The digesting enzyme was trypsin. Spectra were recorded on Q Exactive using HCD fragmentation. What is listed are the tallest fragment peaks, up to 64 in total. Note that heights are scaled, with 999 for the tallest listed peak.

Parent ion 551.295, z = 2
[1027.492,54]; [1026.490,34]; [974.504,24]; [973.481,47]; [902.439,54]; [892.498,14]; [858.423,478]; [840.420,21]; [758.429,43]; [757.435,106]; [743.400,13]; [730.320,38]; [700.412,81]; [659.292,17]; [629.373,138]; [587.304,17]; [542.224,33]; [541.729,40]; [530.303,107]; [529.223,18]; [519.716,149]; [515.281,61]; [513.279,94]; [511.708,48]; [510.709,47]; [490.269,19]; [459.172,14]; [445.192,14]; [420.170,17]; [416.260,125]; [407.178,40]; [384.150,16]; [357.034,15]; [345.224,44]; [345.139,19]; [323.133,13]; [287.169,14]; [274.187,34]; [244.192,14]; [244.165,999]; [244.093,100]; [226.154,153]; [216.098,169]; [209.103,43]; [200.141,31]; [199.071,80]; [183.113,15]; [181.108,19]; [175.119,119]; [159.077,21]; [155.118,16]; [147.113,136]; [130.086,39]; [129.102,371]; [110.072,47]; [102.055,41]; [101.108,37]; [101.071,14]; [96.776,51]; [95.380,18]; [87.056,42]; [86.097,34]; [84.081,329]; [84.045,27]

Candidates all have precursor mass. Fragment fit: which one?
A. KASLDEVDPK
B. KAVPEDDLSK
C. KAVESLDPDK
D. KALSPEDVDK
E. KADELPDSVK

The answer is A, KASLDEVDPK. Matching the b and y ions to the spectrum gives 10 for A, 4 for B, 8 for C, 5 for D and 4 for E.

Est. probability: 99%
Labelled peaks: Imm-E-18 84.045, Imm-K-17 84.081, Imm-L/I 86.097, a1 101.108, Imm-E 102.055, y1-18 129.102, y1-17 130.086, y1 147.113, b2-17 183.113, b2 200.141, y2-18 226.154, y2 244.165, b3 287.169, int SLDE 445.192, int DEVD 459.172, b5 515.281, y5 587.304, b7 743.400, b8-18 840.420, b8 858.423, y8 902.439, y9 973.481